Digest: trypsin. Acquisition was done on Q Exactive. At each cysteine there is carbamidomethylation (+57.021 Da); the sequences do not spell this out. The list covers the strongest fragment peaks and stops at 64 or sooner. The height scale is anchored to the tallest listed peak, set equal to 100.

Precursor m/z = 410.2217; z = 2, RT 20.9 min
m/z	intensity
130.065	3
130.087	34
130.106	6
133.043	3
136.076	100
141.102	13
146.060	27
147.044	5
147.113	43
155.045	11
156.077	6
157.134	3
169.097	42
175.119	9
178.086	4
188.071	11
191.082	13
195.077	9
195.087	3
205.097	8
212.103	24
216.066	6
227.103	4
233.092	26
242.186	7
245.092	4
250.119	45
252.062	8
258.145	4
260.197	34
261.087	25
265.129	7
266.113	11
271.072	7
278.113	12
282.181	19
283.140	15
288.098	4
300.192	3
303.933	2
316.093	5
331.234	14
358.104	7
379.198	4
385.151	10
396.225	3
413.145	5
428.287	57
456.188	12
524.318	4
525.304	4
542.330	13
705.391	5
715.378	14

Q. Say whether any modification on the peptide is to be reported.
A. No modifications to list.

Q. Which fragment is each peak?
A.
ion	m/z
y1 +K	147.113
y2 +L	260.197
y3 +A	331.234
y4 +P	428.287
y5 +N	542.330
y6 +Y	705.391
b2 +NY	278.113
y1-NH3	130.087
y2-H2O	242.186
y5-NH3	525.304
b2-NH3	261.087
a2	250.119
PA-CO internal	141.102
PA internal	169.097
NP internal	212.103
PAL internal	282.181
NPA internal	283.140
NPAL internal	396.225
Y immonium	136.076

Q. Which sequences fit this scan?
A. NYNPALK
Estimated confidence: confident, 99%
Competing matches: none